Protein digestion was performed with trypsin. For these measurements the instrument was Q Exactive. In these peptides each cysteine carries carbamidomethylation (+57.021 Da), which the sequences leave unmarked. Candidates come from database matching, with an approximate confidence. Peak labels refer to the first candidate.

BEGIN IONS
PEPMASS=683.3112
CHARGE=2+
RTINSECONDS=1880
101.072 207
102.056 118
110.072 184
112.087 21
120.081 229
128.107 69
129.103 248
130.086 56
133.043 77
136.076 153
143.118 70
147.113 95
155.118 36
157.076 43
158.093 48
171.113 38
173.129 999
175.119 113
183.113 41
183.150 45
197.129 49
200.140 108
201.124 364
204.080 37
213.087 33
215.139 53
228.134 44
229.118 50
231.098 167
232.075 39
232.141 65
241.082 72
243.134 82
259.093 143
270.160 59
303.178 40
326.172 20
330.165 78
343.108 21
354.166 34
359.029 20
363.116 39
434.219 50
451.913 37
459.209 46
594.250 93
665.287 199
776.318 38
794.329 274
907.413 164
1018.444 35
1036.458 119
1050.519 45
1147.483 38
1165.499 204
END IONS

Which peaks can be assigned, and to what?
102.056: imm E, 112.087: imm R-NH3, 133.043: imm C(cam), 158.093: y1-NH3, 173.129: a2, 175.119: y1, 183.113: b2-H2O, 201.124: b2, 204.080: internal AC-CO, 215.139: internal EI-CO, 229.118: internal VE, 231.098: internal EE-CO, 232.075: internal AC, 232.141: y2, 241.082: internal EE-H2O, 243.134: internal EI, 259.093: internal EE, 303.178: y3, 330.165: b3, 363.116: internal ACM, 434.219: y4, 459.209: b4, 594.250: y5, 665.287: y6, 776.318: y7-H2O, 794.329: y7, 907.413: y8, 1018.444: y9-H2O, 1036.458: y9, 1147.483: y10-H2O, 1165.499: y10

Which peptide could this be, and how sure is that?
1) TVEEIEACMAGR, near certain, 99%